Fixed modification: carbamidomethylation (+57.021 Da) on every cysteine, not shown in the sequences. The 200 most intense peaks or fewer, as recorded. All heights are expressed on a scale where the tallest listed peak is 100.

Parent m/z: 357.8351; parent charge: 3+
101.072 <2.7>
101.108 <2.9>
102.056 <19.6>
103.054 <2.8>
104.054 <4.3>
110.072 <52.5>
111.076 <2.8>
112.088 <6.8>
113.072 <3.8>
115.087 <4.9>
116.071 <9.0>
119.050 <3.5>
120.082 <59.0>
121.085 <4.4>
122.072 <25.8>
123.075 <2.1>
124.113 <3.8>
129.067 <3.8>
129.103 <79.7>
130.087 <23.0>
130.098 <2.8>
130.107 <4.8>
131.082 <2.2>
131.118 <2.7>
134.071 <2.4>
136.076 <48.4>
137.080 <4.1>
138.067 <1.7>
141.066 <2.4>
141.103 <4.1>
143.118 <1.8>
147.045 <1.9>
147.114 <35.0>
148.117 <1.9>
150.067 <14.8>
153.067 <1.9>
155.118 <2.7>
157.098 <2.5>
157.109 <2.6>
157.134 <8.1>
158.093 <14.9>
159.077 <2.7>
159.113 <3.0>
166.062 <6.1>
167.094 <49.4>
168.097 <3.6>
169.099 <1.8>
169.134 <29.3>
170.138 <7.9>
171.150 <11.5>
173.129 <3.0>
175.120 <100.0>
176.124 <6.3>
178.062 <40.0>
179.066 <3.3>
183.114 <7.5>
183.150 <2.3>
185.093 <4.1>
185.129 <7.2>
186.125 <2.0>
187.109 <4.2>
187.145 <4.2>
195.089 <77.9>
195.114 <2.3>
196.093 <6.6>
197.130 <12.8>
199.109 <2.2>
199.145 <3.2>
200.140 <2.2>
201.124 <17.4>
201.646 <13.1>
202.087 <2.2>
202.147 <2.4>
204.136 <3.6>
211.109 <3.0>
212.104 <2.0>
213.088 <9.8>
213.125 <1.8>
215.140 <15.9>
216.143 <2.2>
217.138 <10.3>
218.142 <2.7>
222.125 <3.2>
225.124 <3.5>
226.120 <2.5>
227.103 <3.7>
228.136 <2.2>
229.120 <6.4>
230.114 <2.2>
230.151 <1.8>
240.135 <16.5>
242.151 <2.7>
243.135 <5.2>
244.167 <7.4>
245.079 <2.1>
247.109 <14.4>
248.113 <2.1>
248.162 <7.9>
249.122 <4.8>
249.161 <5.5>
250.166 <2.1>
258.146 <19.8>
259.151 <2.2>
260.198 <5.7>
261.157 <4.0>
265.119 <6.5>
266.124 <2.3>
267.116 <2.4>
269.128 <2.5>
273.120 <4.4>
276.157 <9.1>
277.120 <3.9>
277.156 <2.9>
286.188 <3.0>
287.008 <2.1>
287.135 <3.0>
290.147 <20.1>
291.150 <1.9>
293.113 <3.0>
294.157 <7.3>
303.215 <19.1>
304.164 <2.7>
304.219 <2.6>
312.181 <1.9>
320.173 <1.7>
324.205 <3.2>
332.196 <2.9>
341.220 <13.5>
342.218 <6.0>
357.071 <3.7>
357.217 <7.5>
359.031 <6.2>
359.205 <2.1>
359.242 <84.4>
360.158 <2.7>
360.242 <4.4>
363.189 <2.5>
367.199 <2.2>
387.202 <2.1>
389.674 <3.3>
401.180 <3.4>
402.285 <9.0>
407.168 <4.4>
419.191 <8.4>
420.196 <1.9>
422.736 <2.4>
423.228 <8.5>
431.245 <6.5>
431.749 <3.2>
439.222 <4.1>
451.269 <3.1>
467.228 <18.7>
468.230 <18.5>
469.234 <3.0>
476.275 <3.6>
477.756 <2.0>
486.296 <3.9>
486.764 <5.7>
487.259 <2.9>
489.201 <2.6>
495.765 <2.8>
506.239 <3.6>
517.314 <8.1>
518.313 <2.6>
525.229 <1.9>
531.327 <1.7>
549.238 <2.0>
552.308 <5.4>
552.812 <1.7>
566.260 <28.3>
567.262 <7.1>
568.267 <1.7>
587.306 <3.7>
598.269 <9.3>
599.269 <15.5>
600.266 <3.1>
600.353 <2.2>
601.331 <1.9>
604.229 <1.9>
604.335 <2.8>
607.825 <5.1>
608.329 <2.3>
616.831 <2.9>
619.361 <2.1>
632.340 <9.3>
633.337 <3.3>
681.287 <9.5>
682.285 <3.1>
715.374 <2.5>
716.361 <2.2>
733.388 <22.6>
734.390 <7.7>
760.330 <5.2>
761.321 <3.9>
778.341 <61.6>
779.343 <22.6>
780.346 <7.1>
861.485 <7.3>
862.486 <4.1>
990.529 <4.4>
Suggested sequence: VGHPDFEDR (99%)
Modified residues: none | Molecular formula: C46H66N14O16 | Share of listed intensity explained: 33% | Bond coverage: 7 of 8 | Source protein: Prb1p (PRB1, Q59Z57) | Residues: 205-213 | Measured neutral mass: 1070.483 Da | Residues the ladder does not order: V1-G2
What each peak is: 175.120 [y1+]; 129.103 [a2+]; 778.341 [y6+]; 120.082 [imm(F)]; 110.072 [imm(H)]; 566.260 [y4+]; 779.343 [y6+ isotope]; 290.147 [y2+]; 102.056 [imm(E)]; 158.093 [y1-NH3+]; 681.287 [y5+]; 419.191 [y3+]; 294.157 [b3+]; 567.262 [y4+ isotope]; 780.346 [y6+ 2nd isotope]; 112.088 [imm(R-NH3)]; 176.124 [y1+ isotope]; 760.330 [y6-H2O+]; 130.107 [a2+ isotope]; 407.168 [GHPD internal]; 121.085 [imm(F) isotope]; 273.120 [y2-NH3+]; 761.321 [y6-NH3+]; 506.239 [b5+]; 401.180 [y3-H2O+]; 389.674 [y6++]; 682.285 [y5+ isotope]; 111.076 [imm(H) isotope]; 360.158 [PDF internal]; 489.201 [PDFE internal]; 157.109 [y1-H2O+]; 157.098 [b2+]; 549.238 [y4-NH3+]; 291.150 [y2+ isotope]; 420.196 [y3+ isotope]; 604.229 [PDFED internal]; 568.267 [y4+ 2nd isotope]
Probably co-isolated: VVELEKTDDVKR, charge 4, m/z 358.45; its peaks: 199.145 [b2+]; 303.215 [y2+]; 402.285 [y3+]; 517.314 [y4+]; 632.340 [y5+]; 733.388 [y6+]; 861.485 [y7+]; 990.529 [y8+]

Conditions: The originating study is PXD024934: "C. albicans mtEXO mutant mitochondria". The sample analysed here came from Candida albicans. Experimental condition: material: isolated mitochondria; extract: FASP trypsin digest. Digestion enzyme: trypsin. The peptide ions were fragmented by HCD; the mass spectrometer was LTQ Orbitrap Elite.